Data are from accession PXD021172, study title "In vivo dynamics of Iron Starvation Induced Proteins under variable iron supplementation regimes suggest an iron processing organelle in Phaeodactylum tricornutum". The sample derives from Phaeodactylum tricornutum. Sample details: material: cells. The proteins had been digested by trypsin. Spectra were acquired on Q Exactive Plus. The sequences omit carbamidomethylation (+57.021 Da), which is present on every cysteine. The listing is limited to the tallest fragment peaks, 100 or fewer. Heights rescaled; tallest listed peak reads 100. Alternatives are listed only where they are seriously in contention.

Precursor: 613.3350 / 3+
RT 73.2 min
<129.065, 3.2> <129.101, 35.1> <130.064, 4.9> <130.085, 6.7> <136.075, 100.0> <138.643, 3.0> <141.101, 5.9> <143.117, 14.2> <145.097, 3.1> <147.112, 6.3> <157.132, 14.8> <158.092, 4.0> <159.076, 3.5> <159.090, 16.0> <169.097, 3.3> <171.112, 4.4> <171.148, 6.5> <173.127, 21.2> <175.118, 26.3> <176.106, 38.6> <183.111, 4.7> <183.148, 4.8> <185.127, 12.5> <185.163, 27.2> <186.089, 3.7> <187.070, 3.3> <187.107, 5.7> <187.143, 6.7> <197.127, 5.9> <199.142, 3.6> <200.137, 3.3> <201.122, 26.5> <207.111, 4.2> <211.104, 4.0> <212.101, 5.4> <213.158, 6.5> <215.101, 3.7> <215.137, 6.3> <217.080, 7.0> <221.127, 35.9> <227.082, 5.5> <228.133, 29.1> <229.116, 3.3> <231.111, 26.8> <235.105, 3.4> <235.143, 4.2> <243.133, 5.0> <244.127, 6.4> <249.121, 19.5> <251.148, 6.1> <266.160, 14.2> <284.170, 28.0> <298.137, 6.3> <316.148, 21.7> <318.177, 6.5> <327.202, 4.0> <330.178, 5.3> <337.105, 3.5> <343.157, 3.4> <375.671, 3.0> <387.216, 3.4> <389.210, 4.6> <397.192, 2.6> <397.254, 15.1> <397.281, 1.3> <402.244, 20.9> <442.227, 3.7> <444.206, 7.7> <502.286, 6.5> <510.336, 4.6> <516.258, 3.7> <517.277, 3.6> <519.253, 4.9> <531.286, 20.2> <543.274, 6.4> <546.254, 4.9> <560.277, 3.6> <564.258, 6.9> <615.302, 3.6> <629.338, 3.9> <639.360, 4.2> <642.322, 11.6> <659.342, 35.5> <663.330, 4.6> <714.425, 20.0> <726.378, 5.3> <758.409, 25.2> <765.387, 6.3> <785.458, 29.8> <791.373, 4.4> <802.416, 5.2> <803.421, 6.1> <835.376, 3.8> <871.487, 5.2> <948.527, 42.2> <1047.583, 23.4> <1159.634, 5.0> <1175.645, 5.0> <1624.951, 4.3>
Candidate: FTVTDVQVYAGFLLHK
Chance of being right: 0.99
Mass error: +3.1 ppm; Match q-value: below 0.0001; Protein match: Alanine--tRNA ligase (PHATRDRAFT_15186, B7G7J0); Protein's organism: Phaeodactylum tricornutum
Assignments: 129.10 [y1-H2O]; 130.09 [y1-NH3]; 136.08 [imm Y]; 147.11 [y1]; 221.13 [a2]; 231.11 [b2-H2O]; 249.12 [b2]; 266.16 [y2-H2O]; 284.17 [y2]; 298.14 [internal VTD-H2O]; 316.15 [internal VTD]; 318.18 [internal GFL]; 327.20 [internal VQV]; 330.18 [b3-H2O]; 343.16 [internal DVQ]; 397.25 [y3]; 442.23 [internal DVQV]; 444.21 [internal TDVQ]; 510.34 [y4]; 546.25 [b5-H2O]; 564.26 [b5]; 663.33 [b6]; 714.43 [y6]; 785.46 [y7]; 948.53 [y8]; 1047.58 [y9]; 1175.65 [y10]